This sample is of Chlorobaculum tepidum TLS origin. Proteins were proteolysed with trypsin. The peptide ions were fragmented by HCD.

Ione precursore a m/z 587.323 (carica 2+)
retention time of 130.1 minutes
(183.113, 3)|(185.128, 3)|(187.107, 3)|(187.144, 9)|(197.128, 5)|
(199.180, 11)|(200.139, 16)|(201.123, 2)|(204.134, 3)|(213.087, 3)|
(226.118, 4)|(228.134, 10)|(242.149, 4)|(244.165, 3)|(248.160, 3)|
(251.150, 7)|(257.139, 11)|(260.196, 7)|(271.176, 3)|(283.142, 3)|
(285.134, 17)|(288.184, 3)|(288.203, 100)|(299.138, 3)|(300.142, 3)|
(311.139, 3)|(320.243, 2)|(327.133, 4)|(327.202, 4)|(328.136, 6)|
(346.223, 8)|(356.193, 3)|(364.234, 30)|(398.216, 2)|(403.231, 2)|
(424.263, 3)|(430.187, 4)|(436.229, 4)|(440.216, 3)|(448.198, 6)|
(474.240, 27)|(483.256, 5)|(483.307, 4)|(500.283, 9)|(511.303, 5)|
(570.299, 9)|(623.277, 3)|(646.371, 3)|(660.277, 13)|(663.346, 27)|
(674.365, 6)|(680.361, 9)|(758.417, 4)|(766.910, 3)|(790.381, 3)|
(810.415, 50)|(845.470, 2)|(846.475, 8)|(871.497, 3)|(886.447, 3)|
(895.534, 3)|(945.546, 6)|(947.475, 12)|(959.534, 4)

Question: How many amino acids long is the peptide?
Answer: Length: 9 residues.

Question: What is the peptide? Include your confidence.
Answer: LLHFYPDIR (near certain, 99%)

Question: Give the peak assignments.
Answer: 288.20 [y2+] | 810.42 [y6+] | 364.23 [b3+] | 663.35 [y5+] | 474.24 [y7++] | 285.13 [int. HF] | 947.48 [y7+] | 257.14 [int. HF-CO] | 199.18 [a2+] | 500.28 [y4+] | 346.22 [b3-H2O+] | 251.15 [int. LH] | 448.20 [int. HFY] | 674.37 [b5+] | 511.30 [b4+] | 483.26 [y4-NH3+] | 483.31 [a4+] | 283.14 [int. FY-CO] | 886.45 [b7+] | 271.18 [y2-NH3+] | 311.14 [int. FY] | 213.09 [int. PD] | 646.37 [a5+] | 403.23 [y3+] | 398.22 [int. LHF]